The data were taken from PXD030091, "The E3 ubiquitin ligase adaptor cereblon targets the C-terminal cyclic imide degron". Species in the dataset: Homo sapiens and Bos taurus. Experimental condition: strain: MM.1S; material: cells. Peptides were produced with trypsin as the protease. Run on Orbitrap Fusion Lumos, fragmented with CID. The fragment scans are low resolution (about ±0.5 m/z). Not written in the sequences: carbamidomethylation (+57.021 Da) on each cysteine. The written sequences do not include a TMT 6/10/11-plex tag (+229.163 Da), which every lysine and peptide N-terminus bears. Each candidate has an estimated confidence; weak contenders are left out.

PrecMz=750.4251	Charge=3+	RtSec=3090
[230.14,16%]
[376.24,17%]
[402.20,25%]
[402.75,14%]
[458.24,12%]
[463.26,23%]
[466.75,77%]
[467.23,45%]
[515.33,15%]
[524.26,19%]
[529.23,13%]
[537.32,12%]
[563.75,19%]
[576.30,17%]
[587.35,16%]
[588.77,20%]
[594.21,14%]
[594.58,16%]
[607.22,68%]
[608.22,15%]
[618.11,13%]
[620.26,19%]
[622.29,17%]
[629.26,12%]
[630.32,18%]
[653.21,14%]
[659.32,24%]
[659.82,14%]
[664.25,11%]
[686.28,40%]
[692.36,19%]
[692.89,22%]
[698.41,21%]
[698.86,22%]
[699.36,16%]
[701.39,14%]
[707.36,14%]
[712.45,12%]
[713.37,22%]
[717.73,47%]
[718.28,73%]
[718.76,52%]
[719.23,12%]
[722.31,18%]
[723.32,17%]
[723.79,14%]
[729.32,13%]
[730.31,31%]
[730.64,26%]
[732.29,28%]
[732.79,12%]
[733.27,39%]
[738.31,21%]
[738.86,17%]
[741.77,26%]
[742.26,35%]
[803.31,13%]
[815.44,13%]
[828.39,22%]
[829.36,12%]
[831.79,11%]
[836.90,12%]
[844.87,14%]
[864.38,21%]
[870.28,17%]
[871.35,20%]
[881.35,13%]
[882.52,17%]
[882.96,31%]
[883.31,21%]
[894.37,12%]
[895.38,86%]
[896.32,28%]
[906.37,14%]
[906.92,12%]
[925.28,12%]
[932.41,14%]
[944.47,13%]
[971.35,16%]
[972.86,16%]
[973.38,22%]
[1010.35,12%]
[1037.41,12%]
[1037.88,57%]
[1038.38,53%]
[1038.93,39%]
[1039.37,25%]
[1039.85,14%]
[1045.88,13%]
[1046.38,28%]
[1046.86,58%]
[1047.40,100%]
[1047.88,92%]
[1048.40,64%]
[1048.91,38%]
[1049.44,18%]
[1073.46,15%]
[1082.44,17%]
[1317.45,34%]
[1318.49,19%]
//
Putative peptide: KVEEEEDESALKR - 0.98
Molecular formula: C88[13C]12H168N21[15N]3O33; Calculated monoisotopic mass: 2248.2519 Da; Error: +0.7 ppm; Explained intensity: 24%; From protein: DNA replication licensing factor MCM6 (MCM6, Q14566); Taxon: Homo sapiens; Precursor neutral mass: 2248.253 Da; Residues the ladder does not order: S9-K12
Peak assignments:
1047.40 y7
466.75 y6²⁺
718.28 y10²⁺
1037.88 b12²⁺
686.28 b2
1317.45 b7
659.32 b7²⁺
588.77 y8²⁺
1318.49 b7 isotope
524.26 y7²⁺
587.35 b1
1073.46 b5
653.21 y9²⁺
723.79 b8²⁺
932.41 y6
803.31 y5
944.47 b4
815.44 b3
537.32 b5²⁺
831.79 y12²⁺